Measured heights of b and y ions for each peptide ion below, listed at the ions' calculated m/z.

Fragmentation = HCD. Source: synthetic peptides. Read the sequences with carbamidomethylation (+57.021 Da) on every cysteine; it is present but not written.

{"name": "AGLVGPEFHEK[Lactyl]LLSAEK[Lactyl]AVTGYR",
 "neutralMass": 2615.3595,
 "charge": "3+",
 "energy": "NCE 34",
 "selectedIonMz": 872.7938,
 "mass": [129.0659, 175.1190, 242.1499, 338.1823, 341.2183, 395.2037, 398.2398, 496.2514, 498.2614, 595.3198, 666.3569, 866.4730, 923.4889, 995.5156, 997.0231, 1037.5051, 1066.5527, 1110.0708, 1111.5887, 1138.5815, 1140.0995, 1153.5848, 1188.1157, 1237.6212, 1266.6688, 1350.7052, 1379.7529, 1463.7893, 1579.8690, 1708.9116, 1750.9010, 1845.9705],
 "rel": [3.90, 40.94, 100.00, 7.26, 12.26, 25.73, 6.51, 49.02, 3.23, 37.84, 62.84, 49.51, 14.95, 46.66, 3.98, 6.25, 48.41, 8.95, 12.01, 40.01, 21.67, 86.18, 9.37, 11.15, 41.16, 9.89, 22.36, 6.59, 20.02, 15.81, 3.46, 4.61],
 "ion": ["b2", "y1", "b3", "y2", "b4", "y3", "b5", "y4", "y8++", "y5", "y6", "y7", "y15++", "y8", "y16++", "b10", "y9", "y18++", "b20++", "y19++", "b21++", "y10", "y20++", "b11", "y11", "b12", "y12", "b13", "y13", "y14", "b16", "y15"]}

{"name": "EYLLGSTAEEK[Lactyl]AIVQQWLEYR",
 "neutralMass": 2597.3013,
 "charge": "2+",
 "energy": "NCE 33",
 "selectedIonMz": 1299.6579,
 "mass": [175.1190, 293.1132, 338.1823, 406.1973, 467.2249, 519.2813, 766.3882, 1022.5054, 1121.5739, 1234.6578, 1305.6949, 1505.8110],
 "rel": [100.00, 54.44, 44.73, 46.41, 23.49, 23.13, 21.58, 46.70, 50.93, 47.09, 45.56, 36.96],
 "ion": ["y1", "b2", "y2", "b3", "y3", "b4", "y5", "y7", "y8", "y9", "y10", "y11"]}

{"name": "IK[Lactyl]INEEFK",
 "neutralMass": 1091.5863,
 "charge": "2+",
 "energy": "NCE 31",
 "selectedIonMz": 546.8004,
 "mass": [147.1128, 271.1708, 294.1812, 314.2074, 390.2003, 400.2134, 423.2238, 427.2915, 490.2584, 541.3344, 552.2664, 666.3093, 670.3770, 779.3934, 799.4196, 946.4880, 979.5095],
 "rel": [21.53, 1.16, 35.11, 69.43, 0.66, 1.65, 9.88, 7.19, 10.04, 0.79, 8.00, 32.20, 3.43, 100.00, 0.88, 1.85, 55.27],
 "ion": ["y1", "b4++", "y2", "b2", "y6++", "b6++", "y3", "b3", "y7++", "b4", "y4", "y5", "b5", "y6", "b6", "b7", "y7"]}

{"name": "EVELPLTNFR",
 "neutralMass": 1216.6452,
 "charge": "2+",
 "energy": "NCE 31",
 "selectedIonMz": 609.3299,
 "mass": [175.1190, 229.1183, 322.1874, 358.1609, 374.2110, 430.7531, 436.2303, 471.2449, 537.2780, 568.2977, 650.3621, 747.4148, 782.4294, 860.4988, 896.4724, 989.5414],
 "rel": [27.17, 27.17, 1.41, 19.36, 12.90, 1.39, 1.07, 2.01, 4.81, 0.81, 3.35, 100.00, 0.16, 15.91, 0.55, 15.82],
 "ion": ["y1", "b2", "y2", "b3", "y6++", "y7++", "y3", "b4", "y4", "b5", "y5", "y6", "b7", "y7", "b8", "y8"]}

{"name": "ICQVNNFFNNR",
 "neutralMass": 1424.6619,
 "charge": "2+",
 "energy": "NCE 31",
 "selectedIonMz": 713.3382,
 "mass": [175.1190, 274.1220, 289.1619, 402.1806, 403.2048, 463.2174, 501.2490, 550.2732, 576.7809, 656.7962, 697.3416, 811.3846, 925.4275, 1023.4717, 1024.4958, 1152.5544],
 "rel": [68.16, 62.84, 14.73, 37.55, 26.81, 2.56, 4.62, 34.84, 1.80, 3.15, 36.38, 24.17, 100.00, 4.07, 57.23, 62.94],
 "ion": ["y1", "b2", "y2", "b3", "y3", "y7++", "b4", "y4", "y9++", "y10++", "y5", "y6", "y7", "b8", "y8", "y9"]}

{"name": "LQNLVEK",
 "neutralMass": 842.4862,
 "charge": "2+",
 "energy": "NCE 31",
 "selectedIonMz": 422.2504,
 "mass": [147.1128, 242.1499, 244.6576, 276.1554, 356.1928, 365.7083, 375.2238, 469.2769, 488.3079, 568.3453, 602.3508, 730.4094],
 "rel": [32.50, 39.48, 0.32, 40.87, 14.54, 2.37, 20.30, 3.01, 11.43, 1.26, 100.00, 52.73],
 "ion": ["y1", "b2", "y4++", "y2", "b3", "y6++", "y3", "b4", "y4", "b5", "y5", "y6"]}

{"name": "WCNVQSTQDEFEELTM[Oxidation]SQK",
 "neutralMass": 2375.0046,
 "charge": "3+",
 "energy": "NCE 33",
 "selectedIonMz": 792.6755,
 "mass": [147.1128, 181.6053, 255.1230, 275.1714, 305.6469, 362.2034, 509.2388, 610.2865, 723.3705, 852.4131, 981.4557, 1128.5242, 1372.5936],
 "rel": [41.65, 26.59, 2.80, 11.07, 3.82, 62.06, 48.00, 100.00, 60.21, 60.06, 61.38, 41.92, 17.14],
 "ion": ["y1", "y3++", "y4++", "y2", "y5++", "y3", "y4", "y5", "y6", "y7", "y8", "y9", "y11"]}

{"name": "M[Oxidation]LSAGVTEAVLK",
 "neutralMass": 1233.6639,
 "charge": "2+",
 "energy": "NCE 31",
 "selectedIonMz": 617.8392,
 "mass": [147.1128, 260.1969, 261.1267, 348.1588, 359.2653, 380.2342, 419.1959, 430.3024, 444.2635, 476.2173, 559.3450, 660.3926, 676.3334, 759.4611, 805.3760, 816.4825, 876.4131, 887.5197, 974.5517, 1087.6357],
 "rel": [77.83, 39.01, 100.00, 24.39, 26.27, 2.43, 25.49, 23.90, 10.85, 9.60, 9.12, 37.16, 8.62, 6.32, 13.81, 37.92, 9.46, 60.55, 66.50, 22.66],
 "ion": ["y1", "y2", "b2", "b3", "y3", "y7++", "b4", "y4", "y9++", "b5", "y5", "y6", "b7", "y7", "b8", "y8", "b9", "y9", "y10", "y11"]}

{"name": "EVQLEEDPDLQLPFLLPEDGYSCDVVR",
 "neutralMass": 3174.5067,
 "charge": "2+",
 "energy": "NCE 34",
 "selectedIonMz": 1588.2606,
 "mass": [175.1190, 357.1768, 373.2558, 470.2609, 599.3035, 843.3730, 940.4258, 955.4302, 1296.5525, 1409.6366, 1523.7394, 1766.8418],
 "rel": [25.10, 36.21, 22.66, 10.49, 11.83, 8.55, 10.85, 56.64, 100.00, 17.97, 12.61, 29.05],
 "ion": ["y1", "b3", "y3", "b4", "b5", "b7", "b8", "y8", "y11", "y12", "y26++", "y15"]}

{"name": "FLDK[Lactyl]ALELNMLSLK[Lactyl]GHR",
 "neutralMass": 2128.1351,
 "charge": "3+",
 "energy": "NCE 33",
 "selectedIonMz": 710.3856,
 "mass": [175.1190, 261.1598, 285.1613, 312.1779, 369.1993, 376.1867, 385.2194, 507.2817, 564.3032, 569.3154, 576.3028, 620.8452, 647.3399, 682.3995, 685.3665, 724.3787, 741.9085, 760.4240, 769.4315, 777.4271, 882.5156, 889.4666, 934.9986, 991.5406, 1002.5506, 1013.5561, 1116.5935, 1127.5990, 1240.6831, 1247.6340, 1369.7256, 1482.8097, 1553.8468],
 "rel": [32.47, 18.99, 3.97, 8.38, 43.75, 9.00, 3.30, 4.22, 5.64, 32.74, 5.55, 6.96, 14.60, 27.00, 7.33, 2.86, 3.84, 6.34, 100.00, 15.16, 58.30, 11.38, 3.97, 3.39, 6.34, 31.10, 3.95, 44.48, 31.27, 5.08, 19.90, 8.10, 3.15],
 "ion": ["y1", "b2", "y4++", "y2", "y3", "b3", "y6++", "y8++", "y9++", "y4", "b4", "y10++", "b5", "y5", "y11++", "b12++", "y12++", "b6", "y6", "y13++", "y7", "b7", "y15++", "y16++", "b8", "y8", "b9", "y9", "y10", "b10", "y11", "y12", "y13"]}

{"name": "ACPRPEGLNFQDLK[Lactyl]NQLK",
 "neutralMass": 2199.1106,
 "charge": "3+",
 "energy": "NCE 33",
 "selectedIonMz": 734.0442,
 "mass": [147.1128, 260.1969, 388.2554, 408.2529, 502.2984, 702.4145, 711.3243, 768.3458, 815.4985, 930.5255, 985.0287, 1058.5841, 1205.6525, 1319.6954],
 "rel": [42.21, 16.74, 9.92, 3.99, 49.39, 55.86, 6.90, 16.24, 42.21, 100.00, 48.97, 33.23, 13.99, 8.43],
 "ion": ["y1", "y2", "y3", "y6++", "y4", "y5", "b6", "b7", "y6", "y7", "y16++", "y8", "y9", "y10"]}

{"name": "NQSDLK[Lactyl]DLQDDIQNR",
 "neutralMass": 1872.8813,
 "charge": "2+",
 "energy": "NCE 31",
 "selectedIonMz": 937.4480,
 "mass": [175.1190, 243.1088, 289.1619, 330.1408, 417.2205, 445.1678, 530.3045, 558.2518, 645.3315, 758.3679, 760.3584, 850.3921, 873.3948, 880.4265, 888.4170, 986.4789, 1001.5010, 1116.5280, 1316.6440, 1429.7281, 1544.7551, 1631.7871],
 "rel": [56.84, 86.13, 20.47, 8.47, 23.69, 49.37, 30.52, 20.42, 30.27, 19.13, 69.78, 1.83, 7.54, 9.06, 41.11, 3.53, 37.23, 100.00, 54.00, 33.15, 8.03, 35.23],
 "ion": ["y1", "b2", "y2", "b3", "y3", "b4", "y4", "b5", "y5", "b6", "y6", "b14++", "b7", "y14++", "y7", "b8", "y8", "y9", "y10", "y11", "y12", "y13"]}